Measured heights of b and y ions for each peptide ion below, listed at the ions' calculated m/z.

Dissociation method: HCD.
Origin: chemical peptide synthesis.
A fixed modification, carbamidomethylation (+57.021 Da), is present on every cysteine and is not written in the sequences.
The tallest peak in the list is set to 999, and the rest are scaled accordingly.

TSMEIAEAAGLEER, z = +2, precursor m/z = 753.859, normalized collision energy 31
175.119 110 y1
304.162 100 y2
320.127 100 b3
433.204 70 y3
449.170 350 b4
546.288 30 y4
562.254 80 b5
603.310 230 y5
633.291 40 b6
674.347 260 y6
745.384 390 y7
762.334 20 b7
833.371 20 b8
874.427 410 y8
945.464 999 y9
1058.548 260 y10
1187.590 200 y11

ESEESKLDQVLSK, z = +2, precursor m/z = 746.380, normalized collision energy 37
147.113 360 y1
217.082 240 b2
234.145 999 y2
346.124 180 b3
347.229 430 y3
446.297 120 y4
465.785 40 y8 2+
475.167 50 b4
509.301 70 y9 2+
562.199 30 b5
573.822 20 y10 2+
574.356 150 y5
638.343 30 y11 2+
681.859 70 y12 2+
689.383 240 y6
802.467 320 y7
803.378 40 b7
918.405 130 b8
930.562 160 y8
1017.594 250 y9
1046.464 120 b9
1145.532 70 b10
1146.636 100 y10
1258.616 20 b11
1275.679 30 y11

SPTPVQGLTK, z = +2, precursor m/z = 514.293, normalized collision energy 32
147.113 60 y1
185.092 300 b2
248.160 60 y2
286.140 140 b3
371.727 320 y7 2+
383.193 20 b4
418.266 100 y4
422.250 90 y8 2+
470.777 60 y9 2+
546.325 140 y5
645.393 130 y6
742.446 999 y7
843.493 250 y8
940.546 10 y9

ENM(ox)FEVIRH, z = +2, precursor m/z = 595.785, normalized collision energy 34
156.077 999 y1
244.093 220 b2
312.178 420 y2
391.128 140 b3
400.724 40 y6 2+
425.262 380 y3
474.242 60 y7 2+
524.330 589 y4
531.263 30 y8 2+
653.373 619 y5
800.441 549 y6
947.477 60 y7
1035.493 40 b8

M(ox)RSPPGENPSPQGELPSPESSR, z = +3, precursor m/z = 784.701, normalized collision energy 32
175.119 20 y1
288.143 50 y5 2+
304.144 40 b2
349.183 50 y3
380.185 60 y7 2+
386.176 20 b7 2+
391.176 70 b3
436.727 30 y8 2+
443.198 100 b8 2+
478.226 20 y4
488.229 10 b4
491.724 70 b9 2+
535.240 50 b10 2+
575.278 160 y5
583.767 10 b11 2+
585.281 20 b5
593.789 10 y11 2+
642.303 430 b6
647.796 20 b12 2+
662.310 70 y6
676.307 20 b13 2+
734.357 50 y14 2+
740.828 50 b14 2+
759.363 999 y7
771.345 190 b7
797.370 20 b15 2+
872.447 200 y8
885.388 480 b8
981.464 10 y19 2+
1001.490 50 y9
1058.511 270 y10
1069.473 300 b10
1186.570 60 y11
1283.623 480 y12
1370.655 40 y13
1467.707 20 y14
1480.649 10 b14
1593.733 10 b15

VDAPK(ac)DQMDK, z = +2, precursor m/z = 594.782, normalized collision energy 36
147.113 210 y1
215.103 729 b2
262.140 150 y2
286.140 90 b3
383.193 200 b4
393.180 80 y3
452.216 999 y7 2+
487.734 100 y8 2+
521.239 120 y4
545.248 10 y9 2+
636.266 310 y5
806.371 290 y6
903.424 629 y7
974.461 180 y8
1089.488 130 y9

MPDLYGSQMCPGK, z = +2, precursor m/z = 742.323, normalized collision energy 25
147.113 30 y1
229.101 50 b2
301.187 619 y3
344.127 230 b3
457.212 370 b4
461.218 200 y4
592.258 220 y5
620.275 260 b5
676.802 999 y12 2+
677.296 470 b6
807.349 130 y7
864.370 899 y8
1023.427 50 b9
1027.434 759 y9
1140.518 150 y10
1183.458 260 b10
1255.545 190 y11
1352.597 70 y12

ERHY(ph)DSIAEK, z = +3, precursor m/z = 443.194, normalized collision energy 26
147.113 939 y1
212.109 529 b3 2+
276.155 130 y2
286.151 80 b2
333.623 280 b4 2+
347.193 619 y3
391.137 639 b5 2+
423.210 370 b3
434.653 839 b6 2+
460.277 240 y4
491.195 599 b7 2+
521.716 110 y8 2+
526.714 999 b8 2+
547.309 589 y5
591.235 599 b9 2+
662.336 350 y6
868.299 280 b6
905.365 340 y7
981.383 90 b7
1052.420 80 b8

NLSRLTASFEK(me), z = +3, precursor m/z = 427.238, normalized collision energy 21
161.128 10 y1
228.134 60 b2
262.639 40 y4 2+
290.171 20 y2
298.158 20 y5 2+
343.203 10 b6 2+
437.239 40 y3
483.274 20 y8 2+
524.271 110 y4
526.790 999 y9 2+
583.332 180 y10 2+
584.352 20 b5
595.309 100 y5
696.356 20 y6

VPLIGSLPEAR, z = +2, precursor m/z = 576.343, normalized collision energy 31
175.119 30 y1
197.128 260 b2
246.156 110 y2
310.213 250 b3
421.740 10 y8 2+
423.297 80 b4
472.251 170 y4
480.318 20 b5
526.809 460 y10 2+
567.350 20 b6
585.336 60 y5
672.367 140 y6
729.389 999 y7
842.473 719 y8
955.557 380 y9
1052.610 70 y10

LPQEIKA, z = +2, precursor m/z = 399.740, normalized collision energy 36
211.144 166 b2
218.150 777 y2
331.234 333 y3
343.198 721 y6 2+
460.277 194 y4
468.245 999 b4
588.335 416 y5
685.388 416 y6

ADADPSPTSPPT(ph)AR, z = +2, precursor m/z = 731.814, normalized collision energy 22
175.119 60 y1
187.071 70 b2
246.156 90 y2
258.108 70 b3
373.135 450 b4
453.708 100 y8 2+
470.188 40 b5
545.750 999 y10 2+
557.220 340 b6
603.264 210 y11 2+
621.276 659 y5
638.782 130 y12 2+
708.308 110 y6
755.321 80 b8
842.353 509 b9
906.408 440 y8
993.440 130 y9
1090.493 400 y10

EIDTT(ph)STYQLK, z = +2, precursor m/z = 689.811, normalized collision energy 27
147.113 380 y1
243.134 270 b2
260.197 430 y2
358.161 70 b3
388.255 220 y3
459.209 70 b4
551.319 330 y4
568.747 150 y9 2+
625.289 120 y10 2+
652.366 390 y5
739.398 649 y6
920.412 210 y7
1021.460 260 y8
1136.487 999 y9

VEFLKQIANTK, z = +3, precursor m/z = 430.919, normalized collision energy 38
147.113 889 y1
229.118 729 b2
248.160 769 y2
362.203 490 y3
376.187 150 b3
401.743 190 y7 2+
433.241 999 y4
458.285 50 y8 2+
531.819 40 y9 2+
546.325 689 y5
674.383 619 y6
745.424 90 b6
802.478 500 y7
915.562 140 y8